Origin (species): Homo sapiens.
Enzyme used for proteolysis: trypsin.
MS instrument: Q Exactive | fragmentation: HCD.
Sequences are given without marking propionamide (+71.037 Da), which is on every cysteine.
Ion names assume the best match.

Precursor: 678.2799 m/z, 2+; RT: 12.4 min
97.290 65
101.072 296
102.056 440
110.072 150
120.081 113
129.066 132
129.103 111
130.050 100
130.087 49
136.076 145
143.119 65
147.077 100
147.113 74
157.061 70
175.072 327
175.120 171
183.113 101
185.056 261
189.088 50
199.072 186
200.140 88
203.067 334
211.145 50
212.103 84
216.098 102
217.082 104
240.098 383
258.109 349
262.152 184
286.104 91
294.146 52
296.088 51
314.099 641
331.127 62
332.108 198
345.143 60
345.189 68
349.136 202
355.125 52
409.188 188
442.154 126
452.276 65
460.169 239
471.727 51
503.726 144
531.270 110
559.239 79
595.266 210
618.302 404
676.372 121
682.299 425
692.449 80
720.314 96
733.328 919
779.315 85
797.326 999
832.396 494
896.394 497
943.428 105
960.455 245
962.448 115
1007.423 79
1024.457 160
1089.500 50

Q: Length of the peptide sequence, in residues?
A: Residue count: 11.

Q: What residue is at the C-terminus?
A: Arginine, symbol R.

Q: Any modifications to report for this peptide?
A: Yes, the following: oxidation on M9.

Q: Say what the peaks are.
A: Imm-Q = 101.072, Imm-E = 102.056, a2 = 175.072, y1 = 175.120, b2-H2O = 185.056, internal-SE-CO = 189.088, internal-SE-H2O = 199.072, b2 = 203.067, internal-SE = 217.082, internal-EQ-H2O = 240.098, internal-EQ = 258.109, y2 = 262.152, b3-H2O = 314.099, b3 = 332.108, internal-SEQ = 345.143, y3-CH4SO = 345.189, y3 = 409.188, b4-H2O = 442.154, b4 = 460.169, y8-H2O^2+ = 503.726, y4-CH4SO = 531.270, b5 = 559.239, y4 = 595.266, y5-CH4SO = 618.302, y5 = 682.299, y6-CH4SO = 733.328, y6-H2O = 779.315, y6 = 797.326, y7-CH4SO = 832.396, y7 = 896.394, y8-CH4SO = 960.455, y8-NH3 = 1007.423, y8 = 1024.457, y9-CH4SO = 1089.500

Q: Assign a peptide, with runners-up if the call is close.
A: DSEQVDSWM(ox)SR (confidence 0.99)

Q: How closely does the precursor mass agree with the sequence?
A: Using the theoretical m/z of 678.2802, one obtains an error of -0.5 ppm.